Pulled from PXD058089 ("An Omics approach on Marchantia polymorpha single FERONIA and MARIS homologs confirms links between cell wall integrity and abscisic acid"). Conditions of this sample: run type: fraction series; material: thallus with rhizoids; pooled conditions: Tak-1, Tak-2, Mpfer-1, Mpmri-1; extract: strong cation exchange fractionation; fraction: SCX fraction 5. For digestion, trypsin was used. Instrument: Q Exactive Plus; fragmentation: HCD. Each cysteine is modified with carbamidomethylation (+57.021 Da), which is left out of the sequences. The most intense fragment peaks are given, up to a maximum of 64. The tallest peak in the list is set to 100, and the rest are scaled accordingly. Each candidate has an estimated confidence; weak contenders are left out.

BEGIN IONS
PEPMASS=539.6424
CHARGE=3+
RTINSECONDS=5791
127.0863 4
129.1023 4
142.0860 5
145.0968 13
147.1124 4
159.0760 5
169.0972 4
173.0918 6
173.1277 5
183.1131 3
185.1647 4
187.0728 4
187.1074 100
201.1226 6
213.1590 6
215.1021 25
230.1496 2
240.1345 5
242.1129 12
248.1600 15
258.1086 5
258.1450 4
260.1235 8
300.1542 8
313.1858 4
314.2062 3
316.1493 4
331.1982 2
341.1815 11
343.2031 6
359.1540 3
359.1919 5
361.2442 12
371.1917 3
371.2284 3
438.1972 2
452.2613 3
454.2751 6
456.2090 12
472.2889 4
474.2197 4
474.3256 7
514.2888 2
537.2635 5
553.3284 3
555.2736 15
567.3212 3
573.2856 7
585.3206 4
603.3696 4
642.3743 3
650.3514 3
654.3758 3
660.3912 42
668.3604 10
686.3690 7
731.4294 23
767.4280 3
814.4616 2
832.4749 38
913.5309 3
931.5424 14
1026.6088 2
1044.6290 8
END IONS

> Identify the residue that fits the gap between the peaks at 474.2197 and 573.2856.
Spacing 99.0659 -> valine (V), residue mass 99.0684.

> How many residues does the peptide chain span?
A total of 16 residues.

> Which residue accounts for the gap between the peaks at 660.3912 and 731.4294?
Taking the difference yields 71.0382, in agreement with alanine (A), residue mass 71.0371.

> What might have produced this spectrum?
DVTGTVLVTAGELLTK (confidence 99%)

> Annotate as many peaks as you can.
mz,ion
187.1074,a2
660.3912,y6
832.4749,y8
215.1021,b2
731.4294,y7
248.1600,y2
555.2736,b6-H2O
931.5424,y9
145.0968,internal TA-CO
361.2442,y3
456.2090,b5-H2O
242.1129,internal TGT-H2O
668.3604,b7-H2O
260.1235,internal TGT
1044.6290,y10
300.1542,internal GEL
474.3256,y4
573.2856,b6
686.3690,b7
173.0918,internal TA
201.1226,internal VT
213.1590,internal VL
159.0760,internal TG
240.1345,internal VTG-H2O
173.1277,internal VT-CO
359.1919,internal VTGT
258.1086,internal AGE
185.1647,internal VL-CO
147.1124,y1
187.0728,internal GE
603.3696,y5
258.1450,internal VTG
129.1023,y1-H2O
316.1493,b3
474.2197,b5
183.1131,internal VT-H2O
359.1540,internal TAGE
642.3743,y6-H2O
913.5309,y9-H2O
767.4280,b8-H2O
371.1917,internal AGEL
371.2284,internal GTVL
314.2062,internal TVL
814.4616,y8-H2O
230.1496,y2-H2O
1026.6088,y10-H2O

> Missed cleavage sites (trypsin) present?
No, none.

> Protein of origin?
Rhodanese domain-containing protein (AXG93_4295s1340, A0A176WAV0), residues 638 to 653.